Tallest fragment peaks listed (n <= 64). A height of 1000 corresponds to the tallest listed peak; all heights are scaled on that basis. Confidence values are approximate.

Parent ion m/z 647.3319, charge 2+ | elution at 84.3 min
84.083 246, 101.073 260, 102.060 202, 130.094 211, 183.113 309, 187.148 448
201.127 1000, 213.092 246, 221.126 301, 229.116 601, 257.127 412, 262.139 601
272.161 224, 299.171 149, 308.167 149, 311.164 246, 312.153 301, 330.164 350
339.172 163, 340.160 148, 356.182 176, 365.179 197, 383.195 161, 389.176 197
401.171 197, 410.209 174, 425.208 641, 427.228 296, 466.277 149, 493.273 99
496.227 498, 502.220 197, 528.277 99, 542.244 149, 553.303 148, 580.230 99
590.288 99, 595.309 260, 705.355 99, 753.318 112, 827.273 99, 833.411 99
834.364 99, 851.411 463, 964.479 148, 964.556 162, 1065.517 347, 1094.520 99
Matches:
1. VETLGAQVAYDK 99%
Matched intensity: 41%
Stretches of unproven order: V1-E2, G5-Q7, V8-A9, D11-K12
Labelled peaks: 262.139 y2 | 425.208 y3 | 595.309 y5 | 851.411 y8 | 229.116 b2 | 330.164 b3 | 705.355 y6-H2O | 833.411 y8-H2O | 312.153 b3-H2O | 553.303 b6-H2O | 201.127 a2 | 272.161 int(TLG) | 299.171 int(AQV)

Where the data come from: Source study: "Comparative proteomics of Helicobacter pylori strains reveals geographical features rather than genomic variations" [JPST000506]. Recorded for this sample: organism: Helicobacter pylori. The digesting enzyme was trypsin.